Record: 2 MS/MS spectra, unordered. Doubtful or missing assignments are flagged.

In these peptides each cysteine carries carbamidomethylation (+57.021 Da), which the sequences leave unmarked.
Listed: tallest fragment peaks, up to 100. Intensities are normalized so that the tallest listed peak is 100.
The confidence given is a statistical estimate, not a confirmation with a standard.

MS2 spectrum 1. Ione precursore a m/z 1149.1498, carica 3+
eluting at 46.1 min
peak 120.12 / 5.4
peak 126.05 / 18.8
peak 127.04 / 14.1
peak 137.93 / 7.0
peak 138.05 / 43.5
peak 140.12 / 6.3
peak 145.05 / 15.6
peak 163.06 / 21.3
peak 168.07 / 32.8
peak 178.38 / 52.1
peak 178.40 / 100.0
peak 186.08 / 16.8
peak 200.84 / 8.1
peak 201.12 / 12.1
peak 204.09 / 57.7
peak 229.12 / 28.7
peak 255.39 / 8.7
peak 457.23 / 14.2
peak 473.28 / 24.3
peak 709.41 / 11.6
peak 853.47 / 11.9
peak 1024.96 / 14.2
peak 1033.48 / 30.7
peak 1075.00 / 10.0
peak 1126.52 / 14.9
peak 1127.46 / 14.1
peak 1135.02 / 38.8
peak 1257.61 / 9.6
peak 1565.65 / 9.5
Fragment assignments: -
Candidate: unknown

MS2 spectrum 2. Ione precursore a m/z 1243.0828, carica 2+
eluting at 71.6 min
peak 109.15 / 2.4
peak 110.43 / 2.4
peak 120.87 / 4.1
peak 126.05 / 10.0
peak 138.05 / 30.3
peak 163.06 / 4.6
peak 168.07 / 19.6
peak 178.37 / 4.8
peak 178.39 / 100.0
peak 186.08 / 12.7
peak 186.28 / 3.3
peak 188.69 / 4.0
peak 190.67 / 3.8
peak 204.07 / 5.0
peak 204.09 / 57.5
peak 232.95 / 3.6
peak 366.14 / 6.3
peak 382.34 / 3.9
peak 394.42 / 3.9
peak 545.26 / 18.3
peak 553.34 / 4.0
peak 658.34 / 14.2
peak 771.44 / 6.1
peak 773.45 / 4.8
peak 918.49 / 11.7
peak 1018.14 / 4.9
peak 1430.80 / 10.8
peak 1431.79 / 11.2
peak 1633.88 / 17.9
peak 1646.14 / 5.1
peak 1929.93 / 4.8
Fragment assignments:
- 545.26: y5
- 658.34: y6 +L
- 918.49: y8 +FI
- 773.45: b7
- 138.05: HexNAc fragment oxonium
- 168.07: HexNAc-2H2O oxonium
- 186.08: HexNAc-H2O oxonium
- 204.09: HexNAc oxonium
- 366.14: HexHexNAc oxonium
- 1430.80: Y0
- 1633.88: Y1
- 1431.79: Y0 isotope
Candidate: N[+1054.3700]ITAIFILPDEGK (prob. 0.90)

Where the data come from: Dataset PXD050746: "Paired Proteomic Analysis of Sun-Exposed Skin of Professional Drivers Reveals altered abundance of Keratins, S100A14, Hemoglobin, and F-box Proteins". Sample source (organism): Homo sapiens. Recorded for this sample: material: facial skin (microdermabrasion sample). Proteins were cut into peptides with trypsin. Spectra from Orbitrap Fusion Lumos, fragmentation method HCD.